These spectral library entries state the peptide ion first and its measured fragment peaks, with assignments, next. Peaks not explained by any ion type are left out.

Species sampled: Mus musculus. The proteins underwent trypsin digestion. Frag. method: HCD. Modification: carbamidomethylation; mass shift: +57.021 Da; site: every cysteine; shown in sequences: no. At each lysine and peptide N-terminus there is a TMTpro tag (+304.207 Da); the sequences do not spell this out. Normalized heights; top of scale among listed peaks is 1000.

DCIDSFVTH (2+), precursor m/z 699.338
120.081  295 F immonium,
156.077  1000 y1,
201.123  15 internal VT,
229.118  17 internal ID,
239.114  231 y2-H2O,
257.124  497 y2,
305.214  17 whole tag,
356.192  64 y3,
420.241  104 b1,
503.261  15 y4,
552.277  15 a2,
572.283  14 y5-H2O,
580.272  154 b2,
590.292  82 y5,
665.361  30 a3,
690.333  61 parent-H2O^2+,
693.356  107 b3,
705.318  23 y6,
808.382  358 b4,
867.420  30 a5,
877.404  195 b5-H2O,
895.414  344 b5,
978.435  25 y8,
1014.487  143 a6,
1024.472  170 b6-H2O,
1042.482  459 b6,
1113.553  55 a7,
1141.551  417 b7,
1214.602  22 a8,
1224.590  147 b8-H2O,
1242.601  196 b8
Conf.: confident

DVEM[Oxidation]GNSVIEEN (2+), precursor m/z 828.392
215.139  177 internal IE-CO,
231.097  125 internal EE-CO,
241.082  226 internal EE-H2O,
243.134  401 internal IE,
244.093  681 y2-H2O,
259.092  271 internal EE,
262.103  213 y2,
277.085  124 internal EM[Oxidation],
319.107  102 internal M[Oxidation]GN,
372.176  159 internal IEE,
373.135  202 y3-H2O,
391.145  108 y3,
420.241  360 b1,
504.228  68 y4,
519.310  432 b2,
648.352  1000 b3,
731.389  156 b4-CH4SO,
795.387  533 b4,
852.409  237 b5,
902.454  186 b6-CH4SO,
966.452  374 b6,
989.484  239 b7-CH4SO,
1025.487  103 a7,
1035.473  511 b7-H2O,
1053.483  599 b7,
1088.553  271 b8-CH4SO,
1124.557  236 a8,
1134.541  453 b8-H2O,
1135.528  122 b8-NH3,
1152.552  848 b8,
1201.637  276 b9-CH4SO,
1265.637  471 b9,
1330.682  117 b10-CH4SO,
1394.680  173 b10
Conf.: confident

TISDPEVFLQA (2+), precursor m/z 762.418
120.081  325 F immonium,
199.108  49 internal PE-CO,
200.103  247 y2-H2O,
201.087  192 y2-NH3,
218.114  116 y2,
219.149  19 internal VF-CO,
227.103  216 internal PE,
233.165  104 internal FL-CO,
242.150  91 internal LQ,
247.144  21 internal VF,
261.160  60 internal FL,
314.171  22 y3-NH3,
326.171  49 internal PEV,
331.198  32 y3,
342.130  18 internal DPE,
389.218  27 internal FLQ,
406.262  57 b1,
460.257  15 y4-H2O,
519.347  87 b2,
588.368  13 b3-H2O,
606.379  80 b3,
703.395  51 b4-H2O,
721.404  1000 b4,
818.459  21 b5,
919.507  46 a6,
929.490  17 b6-H2O,
947.499  905 b6,
1018.575  68 a7,
1028.559  19 b7-H2O,
1046.569  431 b7,
1165.643  34 a8,
1175.627  12 b8-H2O,
1193.638  216 b8,
1278.731  11 a9,
1306.724  72 b9
Conf.: confident

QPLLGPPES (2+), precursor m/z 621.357
155.081  158 internal GP,
167.118  20 internal PP-CO,
195.113  70 internal PP,
199.108  40 internal PE-CO,
217.082  51 y2-H2O,
227.102  129 internal PE,
252.134  77 internal GPP,
305.214  42 whole tag,
314.135  54 y3-H2O,
324.155  136 internal PPE,
332.145  260 y3,
381.177  126 internal GPPE,
381.249  16 internal PLLG,
405.277  62 a1,
411.187  46 y4-H2O,
429.198  833 y4,
433.273  844 b1,
468.209  34 y5-H2O,
486.219  192 y5,
530.326  50 b2,
599.302  29 y6,
615.415  151 a3,
643.410  541 b3,
728.498  104 a4,
756.494  596 b4,
809.442  29 y8,
813.515  1000 b5
Conf.: confident

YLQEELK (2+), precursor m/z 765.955
136.076  261 Y immonium,
305.214  290 whole tag,
440.283  309 a1,
451.320  733 y1,
468.278  1000 b1,
553.367  95 a2,
564.404  454 y2,
581.362  579 b2,
675.435  54 y3-H2O,
681.427  71 a3,
693.447  412 y3,
709.420  562 b3,
756.950  194 parent-H2O^2+,
757.441  201 parent-NH3^2+,
804.480  65 y4-H2O,
810.469  77 a4,
822.489  582 y4,
838.464  541 b4,
932.537  57 y5-H2O,
933.522  122 y5-NH3,
939.509  69 a5,
950.547  459 y5,
967.505  778 b5,
1063.632  697 y6,
1080.590  643 b6
Conf.: confident

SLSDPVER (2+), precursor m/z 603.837
158.092  14 y1-NH3,
169.133  23 internal PV-CO,
175.119  145 y1,
197.128  13 internal PV,
287.135  27 y2-NH3,
305.214  15 whole tag,
326.171  11 internal PVE,
392.246  30 b1,
482.272  11 y4-H2O,
483.256  46 y4-NH3,
500.282  1000 y4,
505.331  25 b2,
592.363  19 b3,
594.830  14 parent-H2O^2+,
689.379  22 b4-H2O,
707.389  755 b4,
815.422  11 y7,
903.510  34 b6,
1032.553  42 b7
Conf.: confident